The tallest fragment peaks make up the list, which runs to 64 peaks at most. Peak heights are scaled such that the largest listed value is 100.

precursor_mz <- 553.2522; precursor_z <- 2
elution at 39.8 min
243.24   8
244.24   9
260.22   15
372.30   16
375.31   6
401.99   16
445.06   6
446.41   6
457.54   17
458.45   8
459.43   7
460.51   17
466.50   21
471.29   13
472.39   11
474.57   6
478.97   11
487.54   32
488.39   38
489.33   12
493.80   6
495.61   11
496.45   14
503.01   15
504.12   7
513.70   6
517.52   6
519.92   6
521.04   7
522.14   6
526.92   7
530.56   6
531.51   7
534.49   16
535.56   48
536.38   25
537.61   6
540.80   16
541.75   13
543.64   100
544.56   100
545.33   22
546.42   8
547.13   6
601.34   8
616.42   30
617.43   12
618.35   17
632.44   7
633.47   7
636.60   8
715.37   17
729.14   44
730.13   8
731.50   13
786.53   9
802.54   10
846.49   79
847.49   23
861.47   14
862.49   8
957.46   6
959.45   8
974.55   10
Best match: MQDNEPLMK - confident
Monoisotopic mass: 1104.4944 Da
Intensity explained: 25%
Bond coverage: 7 of 8
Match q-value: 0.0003
Neutral mass: 1104.490 Da
Residues the ladder does not order: L7-M8
Ions assigned: 488.39 y4, 617.43 y5, 731.50 y6, 846.49 y7, 974.55 y8, 260.22 b2, 375.31 b3, 618.35 b5, 715.37 b6, 959.45 b8, 957.46 y8-NH3, 243.24 b2-NH3, 601.34 b5-NH3, 471.29 b4-H2O or y4-NH3, 847.49 y7 13C

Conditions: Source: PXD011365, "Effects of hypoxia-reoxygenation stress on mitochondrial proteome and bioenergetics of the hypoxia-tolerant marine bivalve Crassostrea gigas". This sample is of Magallana gigas origin. Recorded for this sample: material: gill mitochondria; extract: phosphoprotein-enriched mitochondrial proteins. The peptides come from proteins digested with trypsin. The spectra were recorded with CID fragmentation. Low-resolution MS/MS; allow 0.5 m/z on fragment masses.